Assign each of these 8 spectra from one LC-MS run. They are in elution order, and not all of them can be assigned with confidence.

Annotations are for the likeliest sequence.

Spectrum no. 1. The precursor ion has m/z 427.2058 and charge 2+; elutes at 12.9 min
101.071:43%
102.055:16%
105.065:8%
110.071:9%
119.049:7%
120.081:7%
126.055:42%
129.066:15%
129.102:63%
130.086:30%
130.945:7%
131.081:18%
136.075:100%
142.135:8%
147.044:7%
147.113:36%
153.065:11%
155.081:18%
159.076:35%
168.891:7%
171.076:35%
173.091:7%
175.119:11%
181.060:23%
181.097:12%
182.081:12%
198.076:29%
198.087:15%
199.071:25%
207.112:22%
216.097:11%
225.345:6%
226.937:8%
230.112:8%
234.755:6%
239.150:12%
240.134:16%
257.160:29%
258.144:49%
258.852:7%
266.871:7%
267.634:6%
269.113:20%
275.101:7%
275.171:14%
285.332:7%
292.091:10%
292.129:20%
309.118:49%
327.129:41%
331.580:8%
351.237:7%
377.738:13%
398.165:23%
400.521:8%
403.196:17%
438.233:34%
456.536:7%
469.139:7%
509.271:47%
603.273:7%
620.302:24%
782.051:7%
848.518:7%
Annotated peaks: none
Top candidate: none found

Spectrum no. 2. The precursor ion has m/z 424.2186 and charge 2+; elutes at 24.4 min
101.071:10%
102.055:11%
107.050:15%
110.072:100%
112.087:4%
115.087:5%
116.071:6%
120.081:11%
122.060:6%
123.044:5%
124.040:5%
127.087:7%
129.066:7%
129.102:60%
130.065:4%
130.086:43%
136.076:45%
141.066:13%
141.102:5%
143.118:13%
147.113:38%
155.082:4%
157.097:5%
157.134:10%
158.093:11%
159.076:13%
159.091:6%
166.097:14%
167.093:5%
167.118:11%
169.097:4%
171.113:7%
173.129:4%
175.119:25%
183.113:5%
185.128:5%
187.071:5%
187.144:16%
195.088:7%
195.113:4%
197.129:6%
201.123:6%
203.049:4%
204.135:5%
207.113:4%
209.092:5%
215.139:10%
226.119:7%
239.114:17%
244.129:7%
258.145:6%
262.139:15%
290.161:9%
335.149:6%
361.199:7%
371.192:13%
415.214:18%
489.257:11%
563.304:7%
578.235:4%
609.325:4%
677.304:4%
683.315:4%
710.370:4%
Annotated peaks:
mz,ion
147.113,y1 +K
262.139,y2 +D
609.325,y5 +LAY
710.370,y6 +T
239.114,b2 +HT
129.102,y1-H2O
130.086,y1-NH3
244.129,y2-H2O
683.315,b6-H2O
415.214,precursor-H2O^2+
110.072,imm. H
136.076,imm. Y
Top candidate: HTLAYDK
Confidence: 55%
Lower-ranked matches: -

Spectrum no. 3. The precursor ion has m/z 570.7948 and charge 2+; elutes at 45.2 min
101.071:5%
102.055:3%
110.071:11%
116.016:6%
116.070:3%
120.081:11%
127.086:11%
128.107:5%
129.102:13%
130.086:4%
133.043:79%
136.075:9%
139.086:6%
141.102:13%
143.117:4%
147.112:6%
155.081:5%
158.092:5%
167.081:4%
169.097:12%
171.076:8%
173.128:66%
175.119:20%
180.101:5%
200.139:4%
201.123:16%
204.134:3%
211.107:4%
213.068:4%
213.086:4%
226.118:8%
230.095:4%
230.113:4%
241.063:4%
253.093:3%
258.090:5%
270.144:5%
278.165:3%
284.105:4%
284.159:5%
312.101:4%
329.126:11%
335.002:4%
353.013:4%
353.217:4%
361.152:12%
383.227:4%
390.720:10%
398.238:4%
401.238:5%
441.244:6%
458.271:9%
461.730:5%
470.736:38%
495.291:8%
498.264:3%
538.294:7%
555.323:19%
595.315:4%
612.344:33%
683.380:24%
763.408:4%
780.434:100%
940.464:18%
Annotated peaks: none
Top candidate: unknown

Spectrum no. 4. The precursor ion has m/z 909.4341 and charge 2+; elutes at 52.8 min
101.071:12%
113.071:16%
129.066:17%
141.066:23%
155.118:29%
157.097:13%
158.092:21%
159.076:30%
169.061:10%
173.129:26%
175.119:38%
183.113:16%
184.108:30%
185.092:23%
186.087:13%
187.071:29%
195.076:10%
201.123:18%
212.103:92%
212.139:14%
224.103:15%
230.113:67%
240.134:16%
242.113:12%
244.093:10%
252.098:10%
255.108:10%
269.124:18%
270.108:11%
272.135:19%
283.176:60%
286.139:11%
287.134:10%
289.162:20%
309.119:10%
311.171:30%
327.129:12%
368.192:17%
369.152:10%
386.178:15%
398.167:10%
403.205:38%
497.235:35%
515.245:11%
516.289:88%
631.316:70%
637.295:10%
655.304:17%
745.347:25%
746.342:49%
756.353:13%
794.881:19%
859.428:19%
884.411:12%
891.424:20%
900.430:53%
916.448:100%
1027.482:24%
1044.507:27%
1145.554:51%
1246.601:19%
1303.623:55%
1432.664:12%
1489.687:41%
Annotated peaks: none
Top candidate: not identified

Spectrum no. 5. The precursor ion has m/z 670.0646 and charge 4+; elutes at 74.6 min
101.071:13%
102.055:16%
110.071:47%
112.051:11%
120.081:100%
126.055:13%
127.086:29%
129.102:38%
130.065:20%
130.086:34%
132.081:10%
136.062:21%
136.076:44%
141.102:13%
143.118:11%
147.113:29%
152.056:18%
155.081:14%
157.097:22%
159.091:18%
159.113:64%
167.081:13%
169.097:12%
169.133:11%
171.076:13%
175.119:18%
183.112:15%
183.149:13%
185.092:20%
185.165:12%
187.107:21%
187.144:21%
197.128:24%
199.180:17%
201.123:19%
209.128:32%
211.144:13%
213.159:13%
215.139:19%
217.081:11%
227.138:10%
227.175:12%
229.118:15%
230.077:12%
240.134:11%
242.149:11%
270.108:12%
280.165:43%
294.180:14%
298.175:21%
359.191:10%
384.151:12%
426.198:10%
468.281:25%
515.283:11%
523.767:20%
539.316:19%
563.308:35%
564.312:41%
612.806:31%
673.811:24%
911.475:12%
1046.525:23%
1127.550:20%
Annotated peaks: none
Top candidate: no confident match

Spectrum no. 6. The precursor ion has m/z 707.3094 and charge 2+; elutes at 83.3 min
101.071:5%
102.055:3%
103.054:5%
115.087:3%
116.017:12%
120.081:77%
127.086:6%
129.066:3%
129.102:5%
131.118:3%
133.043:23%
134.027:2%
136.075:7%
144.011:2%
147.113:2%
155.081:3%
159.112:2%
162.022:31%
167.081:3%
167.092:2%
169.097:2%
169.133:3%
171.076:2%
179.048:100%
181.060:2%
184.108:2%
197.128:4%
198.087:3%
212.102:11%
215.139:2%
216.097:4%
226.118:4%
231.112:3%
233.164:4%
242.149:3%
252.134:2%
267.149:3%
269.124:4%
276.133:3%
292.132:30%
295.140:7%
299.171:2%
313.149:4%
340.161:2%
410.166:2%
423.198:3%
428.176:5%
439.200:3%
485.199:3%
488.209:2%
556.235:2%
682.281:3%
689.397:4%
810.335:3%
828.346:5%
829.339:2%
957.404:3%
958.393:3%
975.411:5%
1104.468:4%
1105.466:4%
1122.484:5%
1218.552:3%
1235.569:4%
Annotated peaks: none
Top candidate: unidentified

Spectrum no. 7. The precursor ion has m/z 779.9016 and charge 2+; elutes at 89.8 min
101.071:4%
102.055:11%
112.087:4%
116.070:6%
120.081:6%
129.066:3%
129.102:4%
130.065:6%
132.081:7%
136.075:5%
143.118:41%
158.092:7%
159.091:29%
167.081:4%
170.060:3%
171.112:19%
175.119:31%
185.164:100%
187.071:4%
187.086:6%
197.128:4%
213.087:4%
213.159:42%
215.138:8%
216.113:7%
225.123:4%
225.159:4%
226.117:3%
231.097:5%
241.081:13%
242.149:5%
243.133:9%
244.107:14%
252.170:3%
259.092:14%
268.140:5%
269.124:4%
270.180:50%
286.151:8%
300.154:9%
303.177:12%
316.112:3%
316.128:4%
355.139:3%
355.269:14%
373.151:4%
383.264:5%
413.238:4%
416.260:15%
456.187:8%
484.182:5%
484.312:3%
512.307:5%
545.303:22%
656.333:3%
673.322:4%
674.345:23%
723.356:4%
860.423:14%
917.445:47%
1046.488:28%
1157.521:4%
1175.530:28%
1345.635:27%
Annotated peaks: none
Top candidate: none found

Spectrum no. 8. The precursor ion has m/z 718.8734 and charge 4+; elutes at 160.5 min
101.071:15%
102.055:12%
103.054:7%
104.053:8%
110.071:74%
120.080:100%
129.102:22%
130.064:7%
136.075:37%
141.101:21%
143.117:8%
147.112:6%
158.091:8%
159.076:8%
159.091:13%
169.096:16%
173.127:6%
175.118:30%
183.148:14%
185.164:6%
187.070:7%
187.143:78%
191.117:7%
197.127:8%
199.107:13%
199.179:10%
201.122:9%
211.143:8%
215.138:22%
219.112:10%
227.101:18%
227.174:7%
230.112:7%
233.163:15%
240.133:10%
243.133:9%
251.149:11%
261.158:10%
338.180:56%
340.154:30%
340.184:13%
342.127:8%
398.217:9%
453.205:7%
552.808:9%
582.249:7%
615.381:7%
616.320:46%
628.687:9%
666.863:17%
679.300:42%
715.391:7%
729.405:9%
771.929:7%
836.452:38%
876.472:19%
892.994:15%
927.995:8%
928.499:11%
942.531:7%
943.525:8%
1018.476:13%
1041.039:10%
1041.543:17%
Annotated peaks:
mz,ion
175.118,y1 +R
338.180,y2 +Y
453.205,y3 +D
582.249,y4 +E
679.300,y5 +P
340.154,y5^2+
1018.476,y8 +PEI
215.138,b2 +TI
927.995,b16^2+
1041.039,b18^2+ +PE
158.091,y1-NH3
197.127,b2-H2O
187.143,a2
183.148,int. LP-CO
191.117,int. FA-CO
199.107,int. PE-CO
211.143,int. LP
219.112,int. FA
227.101,int. PE
233.163,int. IF-CO
243.133,int. EI
251.149,int. LH
261.158,int. IF
340.184,int. LPE
342.127,int. PED
398.217,int. FLH
101.071,imm. Q
102.055,imm. E
110.071,imm. H
120.080,imm. F
136.075,imm. Y
928.499,b16^2+ 13C
1041.543,b18^2+ 13C
Top candidate: TIFAESFLHFIHLQGLPEIPEDYR
Confidence: 90%
Lower-ranked matches: -
PTMs: none
Backbone bonds with an ion: 8 of 23
Order taken from the database: T1-I2, F3-L16, P17-E18

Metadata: The specimen is from Brugia malayi. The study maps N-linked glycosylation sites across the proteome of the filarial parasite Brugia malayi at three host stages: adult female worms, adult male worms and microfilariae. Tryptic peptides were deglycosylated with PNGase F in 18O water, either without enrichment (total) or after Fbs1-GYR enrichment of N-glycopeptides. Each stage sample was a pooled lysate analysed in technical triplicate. The protease here was trypsin. Acquisition: HCD on Q Exactive.